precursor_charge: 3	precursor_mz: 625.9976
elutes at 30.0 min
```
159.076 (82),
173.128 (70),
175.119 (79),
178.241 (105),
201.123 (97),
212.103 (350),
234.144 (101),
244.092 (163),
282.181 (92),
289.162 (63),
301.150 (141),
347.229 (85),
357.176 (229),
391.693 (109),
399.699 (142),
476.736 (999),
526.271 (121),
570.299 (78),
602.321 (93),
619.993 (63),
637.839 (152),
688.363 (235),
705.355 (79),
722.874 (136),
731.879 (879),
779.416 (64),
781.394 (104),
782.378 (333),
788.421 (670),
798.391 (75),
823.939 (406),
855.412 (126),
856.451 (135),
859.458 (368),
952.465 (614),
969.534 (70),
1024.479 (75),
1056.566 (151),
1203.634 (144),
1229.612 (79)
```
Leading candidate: GTAALSTAFSLHEKDLSK
Estimated confidence: 99%
Intensity explained: 55%; Source protein: Protein piccolo (PCLO, Q9Y6V0); Residues the ladder does not order: G1-T2, H12-D15, S17-K18
Annotated peaks: 159.076 = b2 | 173.128 = int. LS-CO | 201.123 = int. LS | 212.103 = b3-H2O | 234.144 = y2 | 301.150 = b4 | 347.229 = y3 | 570.299 = b12-H2O(2+) | 619.993 = parent-H2O(3+) | 637.839 = y11(2+) | 688.363 = y12(2+) | 722.874 = y13-H2O(2+) | 731.879 = y13(2+) | 779.416 = y14-H2O(2+) | 788.421 = y14(2+) | 823.939 = y15(2+) | 856.451 = y7 | 859.458 = y16(2+) | 969.534 = y8 | 1056.566 = y9 | 1203.634 = y10

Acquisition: The origin of the sample is Homo sapiens. Experimental condition: material: post mortem brain cortex. Proteins were cut into peptides with trypsin. Spectra were acquired by HCD fragmentation; the instrument was Orbitrap Fusion Lumos.